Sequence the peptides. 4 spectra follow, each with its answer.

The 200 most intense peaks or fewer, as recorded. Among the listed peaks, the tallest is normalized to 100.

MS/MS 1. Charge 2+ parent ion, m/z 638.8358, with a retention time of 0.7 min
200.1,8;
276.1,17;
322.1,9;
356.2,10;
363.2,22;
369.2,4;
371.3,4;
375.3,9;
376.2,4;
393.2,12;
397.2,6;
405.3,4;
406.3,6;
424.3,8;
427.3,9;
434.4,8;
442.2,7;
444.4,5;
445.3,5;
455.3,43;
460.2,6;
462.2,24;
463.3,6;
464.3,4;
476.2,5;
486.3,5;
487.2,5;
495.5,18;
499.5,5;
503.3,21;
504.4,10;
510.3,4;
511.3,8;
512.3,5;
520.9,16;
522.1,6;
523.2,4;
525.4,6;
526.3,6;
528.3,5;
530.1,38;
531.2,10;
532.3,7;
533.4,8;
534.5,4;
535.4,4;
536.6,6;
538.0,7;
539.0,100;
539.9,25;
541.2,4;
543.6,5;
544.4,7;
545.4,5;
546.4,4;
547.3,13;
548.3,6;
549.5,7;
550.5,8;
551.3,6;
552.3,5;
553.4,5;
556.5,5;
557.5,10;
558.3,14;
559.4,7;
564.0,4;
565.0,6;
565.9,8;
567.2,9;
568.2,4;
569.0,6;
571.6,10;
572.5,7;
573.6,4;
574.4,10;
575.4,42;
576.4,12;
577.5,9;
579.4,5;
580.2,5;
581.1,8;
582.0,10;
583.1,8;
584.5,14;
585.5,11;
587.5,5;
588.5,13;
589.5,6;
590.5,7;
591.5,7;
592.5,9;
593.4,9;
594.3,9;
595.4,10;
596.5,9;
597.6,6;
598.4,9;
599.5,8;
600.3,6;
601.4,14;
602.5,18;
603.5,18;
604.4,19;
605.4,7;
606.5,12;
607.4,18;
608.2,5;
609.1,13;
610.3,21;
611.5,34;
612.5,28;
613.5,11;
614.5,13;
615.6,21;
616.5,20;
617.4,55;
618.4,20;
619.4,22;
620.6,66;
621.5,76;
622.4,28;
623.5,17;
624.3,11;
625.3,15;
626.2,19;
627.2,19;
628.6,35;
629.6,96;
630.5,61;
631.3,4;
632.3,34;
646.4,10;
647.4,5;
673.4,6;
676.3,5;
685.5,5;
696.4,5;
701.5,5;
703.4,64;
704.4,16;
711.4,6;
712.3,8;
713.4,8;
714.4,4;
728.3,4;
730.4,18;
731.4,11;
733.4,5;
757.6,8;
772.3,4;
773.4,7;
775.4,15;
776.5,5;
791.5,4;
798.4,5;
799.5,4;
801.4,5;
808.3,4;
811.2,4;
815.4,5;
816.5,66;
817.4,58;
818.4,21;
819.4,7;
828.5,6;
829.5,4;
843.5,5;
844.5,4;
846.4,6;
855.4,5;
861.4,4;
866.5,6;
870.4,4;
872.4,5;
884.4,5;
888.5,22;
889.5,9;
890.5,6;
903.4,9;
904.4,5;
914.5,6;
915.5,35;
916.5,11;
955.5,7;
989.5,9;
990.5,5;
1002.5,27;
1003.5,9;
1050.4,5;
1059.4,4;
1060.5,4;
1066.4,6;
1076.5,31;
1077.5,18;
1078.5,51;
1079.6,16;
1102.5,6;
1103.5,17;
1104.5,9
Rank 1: TVSTASLSHAFR, 0.99
Error: -0.1 ppm; Bond coverage: 10 of 11; Order taken from the database: S8-H9
Fragment annotation:
* 539.0 = y10(2+)
* 629.6 = parent-18(2+)
* 817.4 = y7
* 617.4 = y5
* 1076.5 = y10
* 888.5 = y8
* 818.4 = y7 13C
* 618.4 = y5 13C
* 1077.5 = y10 13C
* 730.4 = y6
* 495.5 = y9(2+)
* 547.3 = b6
* 588.5 = y11(2+)
* 393.2 = y3
* 731.4 = y6 13C
* 889.5 = y8 13C
* 375.3 = y3-18
* 989.5 = y9
* 322.1 = y2
* 955.5 = b10
* 442.2 = b5-18
* 1102.5 = b11
* 460.2 = b5
* 866.5 = b9-18
* 548.3 = b6 13C
* 990.5 = y9 13C
* 884.4 = b9
* 371.3 = b4-18
* 870.4 = y8-18

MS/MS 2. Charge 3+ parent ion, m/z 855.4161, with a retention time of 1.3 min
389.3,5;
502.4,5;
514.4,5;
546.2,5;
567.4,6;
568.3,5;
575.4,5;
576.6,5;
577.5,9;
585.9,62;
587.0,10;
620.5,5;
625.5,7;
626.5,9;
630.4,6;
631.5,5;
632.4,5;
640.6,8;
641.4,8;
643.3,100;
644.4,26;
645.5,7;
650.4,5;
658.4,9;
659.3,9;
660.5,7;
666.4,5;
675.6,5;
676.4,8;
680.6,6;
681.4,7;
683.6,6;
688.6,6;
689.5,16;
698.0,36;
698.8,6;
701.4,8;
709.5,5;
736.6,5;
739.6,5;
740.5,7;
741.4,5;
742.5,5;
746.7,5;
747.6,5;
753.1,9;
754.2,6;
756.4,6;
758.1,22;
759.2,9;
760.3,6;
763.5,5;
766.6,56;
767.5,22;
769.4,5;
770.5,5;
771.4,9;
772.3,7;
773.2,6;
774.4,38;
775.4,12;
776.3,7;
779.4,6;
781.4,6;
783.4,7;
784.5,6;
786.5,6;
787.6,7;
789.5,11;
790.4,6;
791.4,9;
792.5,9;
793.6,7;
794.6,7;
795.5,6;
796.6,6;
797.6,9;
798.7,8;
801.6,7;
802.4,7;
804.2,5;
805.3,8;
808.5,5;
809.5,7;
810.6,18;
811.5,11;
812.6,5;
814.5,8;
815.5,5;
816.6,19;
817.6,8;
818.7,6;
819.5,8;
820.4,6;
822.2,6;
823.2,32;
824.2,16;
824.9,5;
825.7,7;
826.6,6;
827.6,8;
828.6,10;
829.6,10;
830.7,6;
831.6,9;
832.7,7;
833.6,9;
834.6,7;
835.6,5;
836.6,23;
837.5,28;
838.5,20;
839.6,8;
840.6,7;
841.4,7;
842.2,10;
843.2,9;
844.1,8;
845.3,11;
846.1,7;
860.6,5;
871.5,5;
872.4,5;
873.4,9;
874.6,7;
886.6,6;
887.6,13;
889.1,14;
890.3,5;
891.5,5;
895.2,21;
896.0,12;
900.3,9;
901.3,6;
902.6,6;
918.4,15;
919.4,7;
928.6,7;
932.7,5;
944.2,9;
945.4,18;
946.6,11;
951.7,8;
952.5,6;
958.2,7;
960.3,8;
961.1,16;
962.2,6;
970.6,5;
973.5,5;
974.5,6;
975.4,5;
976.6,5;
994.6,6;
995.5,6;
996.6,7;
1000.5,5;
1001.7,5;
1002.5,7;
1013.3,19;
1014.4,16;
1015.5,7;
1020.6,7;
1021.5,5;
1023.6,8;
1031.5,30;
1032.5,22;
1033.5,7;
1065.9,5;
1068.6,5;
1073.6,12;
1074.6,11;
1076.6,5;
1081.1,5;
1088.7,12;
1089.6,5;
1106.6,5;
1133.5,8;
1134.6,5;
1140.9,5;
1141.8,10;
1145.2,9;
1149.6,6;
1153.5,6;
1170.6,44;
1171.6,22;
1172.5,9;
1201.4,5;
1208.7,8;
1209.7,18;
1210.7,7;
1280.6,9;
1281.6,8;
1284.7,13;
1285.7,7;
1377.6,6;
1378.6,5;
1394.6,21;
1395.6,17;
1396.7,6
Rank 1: SPVNDHPLC(+57.02)LFNPQEDAQILEK, 0.99
Error: -4.4 ppm; Bond coverage: 11 of 21; Order taken from the database: S1-L10, Q18-I19
Fragment annotation:
* 643.3 = y11(2+)
* 585.9 = y10(2+)
* 1170.6 = y10
* 698.0 = b12(2+)
* 1171.6 = y10 13C
* 1394.6 = b12
* 816.6 = y7
* 945.4 = y8
* 810.6 = b14(2+)
* 1209.7 = b21(2+)
* 1395.6 = b12 13C
* 1284.7 = y11
* 1088.7 = b19(2+)
* 1073.6 = y9
* 946.6 = y8 13C
* 1280.6 = b11
* 1145.2 = b20(2+)
* 1281.6 = b11 13C
* 817.6 = y7 13C
* 701.4 = y6
* 1133.5 = b10
* 1285.7 = y11 13C
* 630.4 = y5
* 389.3 = y3
* 1134.6 = b10 13C

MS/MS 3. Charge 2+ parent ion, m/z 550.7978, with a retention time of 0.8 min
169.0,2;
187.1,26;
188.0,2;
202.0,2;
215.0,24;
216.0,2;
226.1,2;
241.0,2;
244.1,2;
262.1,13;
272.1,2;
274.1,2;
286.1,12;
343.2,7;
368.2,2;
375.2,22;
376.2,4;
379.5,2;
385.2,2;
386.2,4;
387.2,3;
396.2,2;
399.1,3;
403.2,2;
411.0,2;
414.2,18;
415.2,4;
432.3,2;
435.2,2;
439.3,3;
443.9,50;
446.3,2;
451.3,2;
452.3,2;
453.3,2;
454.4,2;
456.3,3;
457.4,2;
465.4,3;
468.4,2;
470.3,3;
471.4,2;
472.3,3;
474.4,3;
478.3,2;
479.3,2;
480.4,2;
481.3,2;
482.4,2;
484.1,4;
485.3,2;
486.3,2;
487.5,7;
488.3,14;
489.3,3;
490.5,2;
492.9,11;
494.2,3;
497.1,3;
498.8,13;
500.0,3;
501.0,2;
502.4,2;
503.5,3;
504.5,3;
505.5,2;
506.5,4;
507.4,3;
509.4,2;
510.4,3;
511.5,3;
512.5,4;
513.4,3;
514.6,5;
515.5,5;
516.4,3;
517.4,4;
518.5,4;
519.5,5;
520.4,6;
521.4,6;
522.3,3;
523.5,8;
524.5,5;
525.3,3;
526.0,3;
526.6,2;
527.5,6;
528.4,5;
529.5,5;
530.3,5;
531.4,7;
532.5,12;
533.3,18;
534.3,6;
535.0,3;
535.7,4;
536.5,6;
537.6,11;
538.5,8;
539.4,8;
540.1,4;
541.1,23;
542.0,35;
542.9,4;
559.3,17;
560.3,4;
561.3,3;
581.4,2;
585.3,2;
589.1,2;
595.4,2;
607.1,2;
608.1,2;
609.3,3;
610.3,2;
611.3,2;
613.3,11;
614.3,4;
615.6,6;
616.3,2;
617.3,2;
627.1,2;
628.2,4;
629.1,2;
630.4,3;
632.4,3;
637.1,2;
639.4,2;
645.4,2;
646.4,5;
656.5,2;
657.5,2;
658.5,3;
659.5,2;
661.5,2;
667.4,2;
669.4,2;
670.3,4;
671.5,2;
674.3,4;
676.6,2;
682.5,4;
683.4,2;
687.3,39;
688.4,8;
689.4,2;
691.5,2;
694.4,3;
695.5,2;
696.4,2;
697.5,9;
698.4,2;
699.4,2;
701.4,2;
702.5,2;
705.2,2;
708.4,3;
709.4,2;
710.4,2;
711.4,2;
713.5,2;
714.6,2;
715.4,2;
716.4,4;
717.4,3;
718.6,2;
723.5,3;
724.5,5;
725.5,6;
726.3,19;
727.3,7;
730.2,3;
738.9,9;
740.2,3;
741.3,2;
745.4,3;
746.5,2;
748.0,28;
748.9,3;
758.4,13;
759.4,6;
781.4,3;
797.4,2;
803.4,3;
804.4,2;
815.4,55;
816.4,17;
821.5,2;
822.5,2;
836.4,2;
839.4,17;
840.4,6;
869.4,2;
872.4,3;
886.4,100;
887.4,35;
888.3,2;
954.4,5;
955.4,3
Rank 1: DVAGAQALLDK, 0.99
Error: -5.7 ppm; Bond coverage: 9 of 10; Order taken from the database: D1-V2
Fragment annotation:
* 886.4 = y9
* 815.4 = y8
* 443.9 = y9(2+)
* 687.3 = y6
* 887.4 = y9 13C
* 542.0 = parent-18(2+)
* 187.1 = a2
* 215.0 = b2
* 375.2 = y3
* 726.3 = b8
* 414.2 = b5
* 559.3 = y5
* 839.4 = b9
* 816.4 = y8 13C
* 488.3 = y4
* 758.4 = y7
* 262.1 = y2
* 286.1 = b3
* 613.3 = b7
* 688.4 = y6 13C
* 727.3 = b8 13C
* 343.2 = b4
* 840.4 = b9 13C
* 759.4 = y7 13C
* 954.4 = b10
* 376.2 = y3 13C
* 614.3 = b7 13C
* 560.3 = y5 13C
* 415.2 = b5 13C
* 489.3 = y4 13C
* 955.4 = b10 13C
* 396.2 = b5-18
* 669.4 = y6-18

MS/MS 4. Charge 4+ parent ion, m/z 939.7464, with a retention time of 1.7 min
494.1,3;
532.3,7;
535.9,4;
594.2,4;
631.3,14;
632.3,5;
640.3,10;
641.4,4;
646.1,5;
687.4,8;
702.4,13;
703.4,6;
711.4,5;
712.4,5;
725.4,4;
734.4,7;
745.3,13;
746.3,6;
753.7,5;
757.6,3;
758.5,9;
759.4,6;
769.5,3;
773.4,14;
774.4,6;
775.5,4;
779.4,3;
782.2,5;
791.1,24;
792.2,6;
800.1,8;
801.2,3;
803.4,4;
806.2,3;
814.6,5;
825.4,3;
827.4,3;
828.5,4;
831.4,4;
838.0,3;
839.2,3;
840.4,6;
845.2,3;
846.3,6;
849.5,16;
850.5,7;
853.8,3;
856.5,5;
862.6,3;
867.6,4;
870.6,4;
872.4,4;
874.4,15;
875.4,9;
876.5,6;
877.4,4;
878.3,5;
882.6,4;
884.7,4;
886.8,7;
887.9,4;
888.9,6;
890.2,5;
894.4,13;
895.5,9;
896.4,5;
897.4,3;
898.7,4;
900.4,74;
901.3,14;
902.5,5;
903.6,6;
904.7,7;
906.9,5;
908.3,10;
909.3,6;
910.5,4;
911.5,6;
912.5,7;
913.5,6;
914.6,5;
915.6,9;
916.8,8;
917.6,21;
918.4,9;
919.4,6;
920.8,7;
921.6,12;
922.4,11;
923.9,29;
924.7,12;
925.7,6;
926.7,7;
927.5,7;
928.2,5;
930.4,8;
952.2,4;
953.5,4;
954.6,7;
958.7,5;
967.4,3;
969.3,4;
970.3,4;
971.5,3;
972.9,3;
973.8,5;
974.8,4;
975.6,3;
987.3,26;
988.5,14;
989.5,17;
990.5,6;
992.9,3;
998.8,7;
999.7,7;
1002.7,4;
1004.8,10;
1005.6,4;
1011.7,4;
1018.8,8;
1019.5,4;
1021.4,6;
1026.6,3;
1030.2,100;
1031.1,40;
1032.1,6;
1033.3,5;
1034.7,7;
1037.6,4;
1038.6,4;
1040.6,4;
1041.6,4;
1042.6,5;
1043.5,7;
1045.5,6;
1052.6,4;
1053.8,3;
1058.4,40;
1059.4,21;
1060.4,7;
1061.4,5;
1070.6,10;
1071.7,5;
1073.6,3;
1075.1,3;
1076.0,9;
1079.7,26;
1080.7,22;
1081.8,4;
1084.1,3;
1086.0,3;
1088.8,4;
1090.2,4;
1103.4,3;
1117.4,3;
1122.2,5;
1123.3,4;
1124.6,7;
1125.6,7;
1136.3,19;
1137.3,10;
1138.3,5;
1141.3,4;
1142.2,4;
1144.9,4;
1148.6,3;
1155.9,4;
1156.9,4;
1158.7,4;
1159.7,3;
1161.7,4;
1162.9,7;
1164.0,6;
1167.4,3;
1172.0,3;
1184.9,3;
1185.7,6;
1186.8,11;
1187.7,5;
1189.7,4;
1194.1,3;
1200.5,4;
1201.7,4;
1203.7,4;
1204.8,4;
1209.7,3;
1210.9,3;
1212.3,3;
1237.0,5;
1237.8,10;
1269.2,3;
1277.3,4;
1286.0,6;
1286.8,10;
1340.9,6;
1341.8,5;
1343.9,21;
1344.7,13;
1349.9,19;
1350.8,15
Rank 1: AC(+57.02)LDDAVELAPGATTLVPTGLAIHIADPSLAAVM(+15.99)LPR, 0.99
Error: -1.9 ppm; Bond coverage: 12 of 36; Order taken from the database: A1-V7, P11-T14, P18-D27, P28-L30, V33-R37
Fragment annotation:
* 1030.2 = y20(2+)
* 900.4 = y27(3+)
* 1058.4 = b10
* 1079.7 = y21(2+)
* 987.3 = b9
* 1059.4 = b10 13C
* 1343.9 = b27(2+)
* 1349.9 = y27(2+)
* 1136.3 = y22(2+)
* 874.4 = b8
* 773.4 = y7
* 631.3 = y5
* 988.5 = b9 13C
* 702.4 = y6
* 745.3 = b7
* 1186.8 = y23(2+)
* 1070.6 = y10
* 875.4 = b8 13C
* 703.4 = y6 13C
* 774.4 = y7 13C
* 746.3 = b7 13C
* 632.3 = y5 13C
* 1071.7 = y10 13C

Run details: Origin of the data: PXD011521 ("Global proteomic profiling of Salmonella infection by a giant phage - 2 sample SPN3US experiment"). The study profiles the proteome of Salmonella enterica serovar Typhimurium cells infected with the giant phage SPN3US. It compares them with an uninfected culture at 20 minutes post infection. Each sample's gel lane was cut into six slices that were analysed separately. Cells pelleted and boiled in SDS buffer; SDS-PAGE with six gel slices per lane; TCEP reduction, iodoacetamide alkylation, trypsin digestion; label-free HPLC-ESI-MS/MS on an LTQ Orbitrap Velos Pro. The protein sample was treated with trypsin for digestion. Spectra were acquired on LTQ Orbitrap Velos. Low-resolution MS/MS; allow 0.5 m/z on fragment masses.